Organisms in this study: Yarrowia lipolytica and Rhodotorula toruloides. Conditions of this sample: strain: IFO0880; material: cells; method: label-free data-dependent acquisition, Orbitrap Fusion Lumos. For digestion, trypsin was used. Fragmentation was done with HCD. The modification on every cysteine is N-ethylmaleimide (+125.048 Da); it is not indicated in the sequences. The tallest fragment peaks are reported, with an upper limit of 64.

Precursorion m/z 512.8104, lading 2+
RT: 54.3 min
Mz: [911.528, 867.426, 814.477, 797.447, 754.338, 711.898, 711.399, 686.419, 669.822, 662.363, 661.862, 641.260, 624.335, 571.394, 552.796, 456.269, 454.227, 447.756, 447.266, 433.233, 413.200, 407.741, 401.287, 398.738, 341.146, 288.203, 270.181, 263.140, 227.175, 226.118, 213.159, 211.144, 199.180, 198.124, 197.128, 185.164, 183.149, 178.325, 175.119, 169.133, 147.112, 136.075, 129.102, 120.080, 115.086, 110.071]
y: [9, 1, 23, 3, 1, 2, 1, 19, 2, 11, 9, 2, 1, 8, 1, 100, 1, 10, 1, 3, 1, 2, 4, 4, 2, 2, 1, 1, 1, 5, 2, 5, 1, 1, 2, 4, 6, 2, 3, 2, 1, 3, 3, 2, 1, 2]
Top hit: LPQDGIILR (confidence 99%)
Mods: none | Formula: C46H81N13O13 | Precursor error: -1.4 ppm | Bonds covered: 7 of 8 | Precursor neutral mass: 1023.606 Da | Order not fixed by the main ion series: G5-I6
Ion assignments: 175.119 y1 +R, 288.203 y2 +L, 401.287 y3 +I, 571.394 y5 +GI, 686.419 y6 +D, 814.477 y7 +Q, 407.741 y7++, 911.528 y8 +P, 456.269 y8++, 211.144 b2 +LP, 454.227 b4 +QD, 624.335 b6 +GI, 797.447 y7-NH3, 398.738 y7-H2O++, 447.266 y8-H2O++, 447.756 y8-NH3++, 183.149 a2, 198.124 int. PQ-CO, 199.180 int. II-CO, 226.118 int. PQ, 227.175 int. II, 341.146 int. PQD